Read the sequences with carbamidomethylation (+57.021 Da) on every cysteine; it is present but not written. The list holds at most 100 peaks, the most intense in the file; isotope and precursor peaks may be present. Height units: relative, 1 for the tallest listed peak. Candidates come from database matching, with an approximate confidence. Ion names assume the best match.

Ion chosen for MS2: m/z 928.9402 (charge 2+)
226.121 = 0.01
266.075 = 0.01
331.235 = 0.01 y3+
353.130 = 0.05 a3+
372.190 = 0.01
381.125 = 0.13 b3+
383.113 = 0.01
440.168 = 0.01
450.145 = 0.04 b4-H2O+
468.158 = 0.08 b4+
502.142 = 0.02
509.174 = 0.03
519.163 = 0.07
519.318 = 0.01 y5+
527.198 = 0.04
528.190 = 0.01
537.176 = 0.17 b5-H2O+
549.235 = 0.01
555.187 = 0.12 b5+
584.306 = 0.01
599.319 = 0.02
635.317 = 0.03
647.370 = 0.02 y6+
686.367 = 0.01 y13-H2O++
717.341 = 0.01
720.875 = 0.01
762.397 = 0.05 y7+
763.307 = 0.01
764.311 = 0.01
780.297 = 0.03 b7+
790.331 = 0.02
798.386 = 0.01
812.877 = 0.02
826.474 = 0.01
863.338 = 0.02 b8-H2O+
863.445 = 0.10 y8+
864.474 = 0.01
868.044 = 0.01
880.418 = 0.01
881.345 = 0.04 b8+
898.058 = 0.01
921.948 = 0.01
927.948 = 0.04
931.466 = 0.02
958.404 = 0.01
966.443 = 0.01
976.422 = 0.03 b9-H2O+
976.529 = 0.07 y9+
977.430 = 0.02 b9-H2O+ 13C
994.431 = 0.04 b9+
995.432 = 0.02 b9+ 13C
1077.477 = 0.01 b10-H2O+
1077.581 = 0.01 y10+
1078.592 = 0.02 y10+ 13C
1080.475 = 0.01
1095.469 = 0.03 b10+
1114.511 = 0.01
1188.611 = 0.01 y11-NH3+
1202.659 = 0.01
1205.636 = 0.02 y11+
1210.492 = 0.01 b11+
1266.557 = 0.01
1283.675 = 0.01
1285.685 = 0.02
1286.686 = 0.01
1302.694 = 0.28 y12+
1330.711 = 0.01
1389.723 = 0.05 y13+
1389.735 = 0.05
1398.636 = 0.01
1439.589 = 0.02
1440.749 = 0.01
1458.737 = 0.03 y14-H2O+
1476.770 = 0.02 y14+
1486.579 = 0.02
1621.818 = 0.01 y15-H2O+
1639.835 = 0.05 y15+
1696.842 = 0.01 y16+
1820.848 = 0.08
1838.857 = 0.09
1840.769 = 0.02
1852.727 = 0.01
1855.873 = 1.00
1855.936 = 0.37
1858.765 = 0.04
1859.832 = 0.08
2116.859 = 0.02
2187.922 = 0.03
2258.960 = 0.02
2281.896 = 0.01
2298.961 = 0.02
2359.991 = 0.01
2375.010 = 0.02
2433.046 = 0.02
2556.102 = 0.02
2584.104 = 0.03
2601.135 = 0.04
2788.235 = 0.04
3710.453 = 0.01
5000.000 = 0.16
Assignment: CGYSSPQTLTDQSTAIK
Est. probability: 99%
Calculated mass: 1855.8622 Da; Explained intensity: 36%; Cleavages seen: 13 of 16; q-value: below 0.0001; Neutral mass: 1855.866 Da; Order not shown by the fragments: S13-T14, A15-K17

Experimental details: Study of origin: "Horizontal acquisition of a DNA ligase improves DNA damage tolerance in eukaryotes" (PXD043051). The specimen is from Adineta vaga. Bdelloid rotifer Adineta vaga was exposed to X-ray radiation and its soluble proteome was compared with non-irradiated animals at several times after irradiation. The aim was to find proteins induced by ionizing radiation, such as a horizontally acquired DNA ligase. Sample details: material: whole animal soluble protein extract. The proteins had been digested by trypsin. Which instrument? timsTOF Pro.